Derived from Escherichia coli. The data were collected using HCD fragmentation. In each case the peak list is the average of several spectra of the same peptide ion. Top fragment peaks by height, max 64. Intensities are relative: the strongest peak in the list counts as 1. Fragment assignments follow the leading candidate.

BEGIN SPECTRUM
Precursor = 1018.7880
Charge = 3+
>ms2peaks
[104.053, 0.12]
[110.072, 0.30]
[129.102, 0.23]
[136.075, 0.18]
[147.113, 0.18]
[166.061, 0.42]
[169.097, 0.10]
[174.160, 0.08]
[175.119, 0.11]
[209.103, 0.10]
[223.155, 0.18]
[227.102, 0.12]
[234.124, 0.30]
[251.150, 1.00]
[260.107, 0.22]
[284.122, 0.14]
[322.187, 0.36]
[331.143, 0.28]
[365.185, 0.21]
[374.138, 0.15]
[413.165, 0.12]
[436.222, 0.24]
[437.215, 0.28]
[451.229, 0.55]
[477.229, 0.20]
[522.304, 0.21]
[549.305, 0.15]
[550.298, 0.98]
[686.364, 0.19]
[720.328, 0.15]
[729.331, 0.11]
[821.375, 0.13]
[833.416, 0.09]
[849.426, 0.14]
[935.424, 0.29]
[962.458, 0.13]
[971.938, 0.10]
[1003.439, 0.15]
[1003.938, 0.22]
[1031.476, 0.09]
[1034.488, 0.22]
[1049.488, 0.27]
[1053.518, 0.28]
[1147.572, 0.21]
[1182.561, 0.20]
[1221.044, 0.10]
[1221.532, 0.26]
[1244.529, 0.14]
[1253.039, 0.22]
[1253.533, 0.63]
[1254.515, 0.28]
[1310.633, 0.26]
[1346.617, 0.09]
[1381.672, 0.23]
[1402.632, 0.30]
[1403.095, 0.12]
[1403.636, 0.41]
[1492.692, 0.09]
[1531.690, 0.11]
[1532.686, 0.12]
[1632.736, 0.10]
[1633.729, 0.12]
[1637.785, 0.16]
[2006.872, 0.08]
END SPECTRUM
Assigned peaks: imm M 104.053, imm H 110.072, y1-H2O 129.102, imm Y 136.075, y1 147.113, internal PA 169.097, internal HA 209.103, a2 223.155, internal PE 227.102, b2 251.150, internal PAD 284.122, b3 322.187, y3 365.185, internal PEM[+15.9949] 374.138, internal PADE 413.165, y4 436.222, internal HAEV 437.215, b4 451.229, a5 522.304, y5 549.305, b5 550.298, y6 686.364, b8 833.416, y7 849.426, b9 962.458, y17^2+ 1003.439, y17^2+ isotope 1003.938, b10-H2O 1031.476, b10 1049.488, y9 1053.518, y10 1182.561, y22-CH4SO^2+ 1221.044, y22-CH4SO^2+ isotope 1221.532, b22-H2O^2+ 1244.529, y22^2+ 1253.039, b22^2+ 1253.533, y12 1402.632, y12 isotope 1403.636, y13 1531.690, y13 isotope 1532.686, y14 1632.736, y14 isotope 1633.729
Potential peptides:
1. IHAEVPADESPEM[+15.9949]TEGYEGFYHLASMK - 99%
Formula: C134H196N32O46S2
Calculated monoisotopic mass: 3053.3423 Da
Matched intensity: 71%
Bond coverage: 18 of 26
Source protein: Peptidase T (pepT, P29745)
Order taken from the database: I1-H2, P6-D8, P11-M13, G16-Y17, G19-F20, S25-M26